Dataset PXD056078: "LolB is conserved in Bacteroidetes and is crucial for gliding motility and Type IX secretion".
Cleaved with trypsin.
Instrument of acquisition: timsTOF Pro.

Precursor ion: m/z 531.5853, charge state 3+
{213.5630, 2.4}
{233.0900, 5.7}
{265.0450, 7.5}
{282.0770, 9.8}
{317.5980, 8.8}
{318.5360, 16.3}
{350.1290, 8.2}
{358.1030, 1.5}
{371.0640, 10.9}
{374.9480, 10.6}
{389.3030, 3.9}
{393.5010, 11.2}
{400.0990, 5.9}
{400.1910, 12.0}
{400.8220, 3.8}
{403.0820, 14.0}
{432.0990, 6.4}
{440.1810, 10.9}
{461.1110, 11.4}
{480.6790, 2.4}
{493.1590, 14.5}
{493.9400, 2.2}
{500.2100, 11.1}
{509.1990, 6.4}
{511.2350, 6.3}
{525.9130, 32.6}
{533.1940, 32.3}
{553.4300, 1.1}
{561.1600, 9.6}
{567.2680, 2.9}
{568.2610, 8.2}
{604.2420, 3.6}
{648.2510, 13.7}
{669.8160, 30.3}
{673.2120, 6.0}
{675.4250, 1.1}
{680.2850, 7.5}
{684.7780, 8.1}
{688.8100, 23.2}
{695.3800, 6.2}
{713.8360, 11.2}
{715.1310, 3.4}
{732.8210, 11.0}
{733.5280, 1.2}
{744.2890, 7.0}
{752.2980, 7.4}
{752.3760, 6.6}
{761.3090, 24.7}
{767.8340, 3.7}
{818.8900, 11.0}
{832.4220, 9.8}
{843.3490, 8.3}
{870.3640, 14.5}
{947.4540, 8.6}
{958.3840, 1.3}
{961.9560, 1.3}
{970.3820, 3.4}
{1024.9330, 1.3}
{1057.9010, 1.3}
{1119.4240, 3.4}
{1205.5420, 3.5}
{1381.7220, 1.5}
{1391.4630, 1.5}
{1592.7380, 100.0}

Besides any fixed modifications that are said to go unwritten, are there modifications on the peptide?
No, nothing to report.

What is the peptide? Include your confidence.
- KQMEEDHKAYDAK (confidence 99%)

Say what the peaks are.
b4-NH3 = 500.2100, p-NH3+++ = 525.9130, y5 = 567.2680, y6 = 695.3800, y12++ = 732.8210, b6-NH3 = 744.2890, b6 = 761.3090, y7 = 832.4220, y8 = 947.4540, y10 = 1205.5420, p = 1592.7380

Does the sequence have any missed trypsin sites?
2, namely after K1 and K8.

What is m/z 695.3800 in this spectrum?
The ion observed at m/z 695.3800 is y6. It represents the last 6 residues (KAYDAK), charge 1+.